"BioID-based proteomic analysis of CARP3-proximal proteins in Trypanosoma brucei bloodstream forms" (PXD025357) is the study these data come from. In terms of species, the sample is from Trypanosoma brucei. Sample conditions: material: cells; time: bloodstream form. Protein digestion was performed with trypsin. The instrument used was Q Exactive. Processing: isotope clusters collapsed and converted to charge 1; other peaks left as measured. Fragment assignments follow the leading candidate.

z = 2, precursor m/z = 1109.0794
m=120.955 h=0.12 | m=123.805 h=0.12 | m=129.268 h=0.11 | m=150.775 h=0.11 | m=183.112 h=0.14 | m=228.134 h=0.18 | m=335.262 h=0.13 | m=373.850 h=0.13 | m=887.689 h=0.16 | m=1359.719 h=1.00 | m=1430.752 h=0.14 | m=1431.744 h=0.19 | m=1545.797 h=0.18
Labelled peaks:
- 1359.719: y12
- 1430.752: y13 +A
- 1545.797: y14 +D
- 228.134: b2 +QV
- 1431.744: y13 M+1
Match: QVMSLIDAPFLLEDNAVVSR (weak, 60%); alternatively other (weak, 40%)